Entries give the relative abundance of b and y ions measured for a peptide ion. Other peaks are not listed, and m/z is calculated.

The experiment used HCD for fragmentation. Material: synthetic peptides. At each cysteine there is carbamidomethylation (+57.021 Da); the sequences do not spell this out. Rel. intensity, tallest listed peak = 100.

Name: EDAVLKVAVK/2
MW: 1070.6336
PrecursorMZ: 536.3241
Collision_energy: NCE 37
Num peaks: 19
147.1128 70 y1
245.0768 67 b2
246.1812 24 y2
316.1139 63 b3
317.2183 38 y3
329.2365 8 y6(2+)
378.7707 12 y7(2+)
414.2893 20 y8(2+)
415.1823 16 b4
416.2867 52 y4
471.8028 9 y9(2+)
528.2664 7 b5
544.3817 49 y5
657.4658 100 y6
755.4298 10 b7
756.5342 29 y7
826.4669 10 b8
827.5713 19 y8
942.5983 6 y9

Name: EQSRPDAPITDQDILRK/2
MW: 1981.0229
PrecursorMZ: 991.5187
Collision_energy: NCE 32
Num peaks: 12
501.2416 22 b4
529.3820 39 y4
713.3213 100 b6
772.4676 50 y6
784.3584 11 b7
918.4659 44 b16(2+)
926.9974 17 y16(2+)
1198.6790 17 y10
1210.5698 44 b11
1269.7162 61 y11
1453.6554 22 b13
1481.7958 17 y13

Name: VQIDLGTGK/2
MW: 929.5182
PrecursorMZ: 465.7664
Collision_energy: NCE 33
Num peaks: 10
147.1128 25 y1
204.1343 24 y2
228.1343 56 b2
305.1819 22 y3
362.2034 48 y4
456.2453 2 b4
475.2875 56 y5
590.3144 58 y6
703.3985 100 y7
831.4570 15 y8

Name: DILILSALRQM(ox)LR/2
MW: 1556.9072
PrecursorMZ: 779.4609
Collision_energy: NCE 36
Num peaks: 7
175.1190 40 y1
229.1183 73 b2
288.2030 7 y2
342.2024 100 b3
455.2864 27 b4
721.9474 13 y12(2+)
726.4396 20 b7

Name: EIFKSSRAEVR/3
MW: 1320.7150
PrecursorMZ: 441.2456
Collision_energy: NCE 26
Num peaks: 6
243.1339 8 b2
274.1874 10 y2
402.7198 25 y7(2+)
466.7672 25 y8(2+)
540.3015 100 y9(2+)
596.8435 5 y10(2+)

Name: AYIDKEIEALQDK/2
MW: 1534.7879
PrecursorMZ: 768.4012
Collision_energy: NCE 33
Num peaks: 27
147.1128 19 y1
235.1077 100 b2
262.1397 47 y2
348.1918 11 b3
390.1983 28 y3
463.2187 11 b4
503.2824 23 y4
517.2637 2 b9(2+)
537.2955 26 y9(2+)
574.3195 39 y5
591.3137 5 b5
594.8090 23 y10(2+)
651.3510 34 y11(2+)
703.3621 38 y6
720.3563 27 b6
732.8827 15 y12(2+)
816.4462 48 y7
833.4404 12 b7
945.4888 60 y8
962.4829 12 b8
1033.5200 14 b9
1073.5837 26 y9
1146.6041 9 b10
1188.6107 56 y10
1274.6627 3 b11
1301.6947 21 y11
1389.6897 4 b12

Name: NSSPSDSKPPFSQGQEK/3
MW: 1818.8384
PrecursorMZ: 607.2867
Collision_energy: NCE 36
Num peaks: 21
147.1128 5 y1
202.0822 42 b2
276.1554 3 y2
289.1143 4 b3
460.7273 5 y8(2+)
461.2354 11 y4
509.2536 29 y9(2+)
573.3011 4 y10(2+)
589.2940 4 y5
616.8171 3 y11(2+)
674.3306 3 y12(2+)
676.3260 14 y6
717.8466 10 y13(2+)
766.3730 8 y14(2+)
809.8890 2 y15(2+)
823.3945 7 y7
920.4472 25 y8
1017.5000 100 y9
1145.5950 3 y10
1232.6270 3 y11
1347.6539 1 y12

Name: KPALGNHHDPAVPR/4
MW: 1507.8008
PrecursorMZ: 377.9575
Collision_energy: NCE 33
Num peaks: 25
136.5895 6 y2(2+)
175.1190 40 y1
226.1550 4 b2
270.1686 6 y5(2+)
272.1717 100 y2
297.1921 4 b3
310.1631 2 y8(3+)
324.1666 6 b9(3+)
371.2401 25 y3
396.2116 2 y7(2+)
410.2762 2 b4
428.2328 3 b8(2+)
442.2773 13 y4
485.7463 48 b9(2+)
534.2727 10 b10(2+)
539.3300 30 y5
550.2732 1 y10(2+)
569.7913 8 b11(2+)
606.8152 3 y11(2+)
642.3338 2 y12(2+)
654.3569 2 y6
718.3995 6 b7
791.4158 3 y7
855.4584 2 b8
970.4854 2 b9

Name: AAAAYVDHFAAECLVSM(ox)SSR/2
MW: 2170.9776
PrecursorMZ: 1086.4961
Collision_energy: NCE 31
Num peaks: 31
143.0815 15 b2
175.1190 47 y1
214.1186 74 b3
285.1557 73 b4
349.1830 28 y3
448.2191 65 b5
547.2875 28 b6
583.2504 58 y5
662.3144 40 b7
755.8425 49 y13(2+)
799.3734 100 b8
813.3560 28 y14(2+)
862.8902 26 y15(2+)
944.4218 31 y16(2+)
946.4418 64 b9
955.4336 29 y8
979.9404 37 y17(2+)
1015.4589 33 y18(2+)
1017.4789 53 b10
1050.9775 15 y19(2+)
1084.4762 41 y9
1088.5160 44 b11
1155.5133 58 y10
1217.5586 31 b12
1226.5504 91 y11
1373.6188 65 y12
1490.6732 18 b14
1510.6777 32 y13
1589.7417 31 b15
1625.7047 41 y14
1823.8091 13 b17

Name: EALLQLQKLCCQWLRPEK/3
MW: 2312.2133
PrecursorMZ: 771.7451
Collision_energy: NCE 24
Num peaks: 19
147.1128 14 y1
201.0870 25 b2
314.1711 38 b3
427.2551 13 b4
529.3093 9 y4
555.3137 13 b5
638.7999 8 y9(2+)
642.3933 10 y5
668.3978 5 b6
695.3419 10 y10(2+)
759.3894 26 y11(2+)
823.4187 43 y12(2+)
828.4727 10 y6
879.9608 78 y13(2+)
943.9901 100 y14(2+)
971.0135 14 b15(2+)
1000.5320 71 y15(2+)
1057.0741 27 y16(2+)
1084.0612 8 b17(2+)

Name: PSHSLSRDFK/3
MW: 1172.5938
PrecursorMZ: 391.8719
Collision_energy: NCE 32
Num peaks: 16
147.1128 51 y1
161.5791 3 b3(2+)
185.0921 18 b2
205.0951 2 b4(2+)
294.1812 77 y2
322.1510 5 b3
326.6743 1 y5(2+)
426.7323 12 y7(2+)
440.7172 21 b8(2+)
495.2618 32 y8(2+)
514.2514 3 b9(2+)
538.7778 22 y9(2+)
565.3093 4 y4
652.3413 31 y5
765.4254 33 y6
852.4574 100 y7

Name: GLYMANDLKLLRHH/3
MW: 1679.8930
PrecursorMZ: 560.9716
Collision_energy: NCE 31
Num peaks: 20
156.0768 45 y1
171.1128 20 b2
293.1357 6 y2
334.1761 19 b3
402.2536 2 y6(2+)
449.2368 9 y3
458.7956 14 y7(2+)
516.3091 4 y8(2+)
560.2970 2 b10(2+)
562.3209 10 y4
573.3306 17 y9(2+)
608.8491 97 y10(2+)
674.3693 100 y11(2+)
755.9010 100 y12(2+)
763.4190 1 b13(2+)
803.4999 8 y6
916.5839 4 y7
1031.6108 2 y8
1145.6538 1 y9
1216.6909 2 y10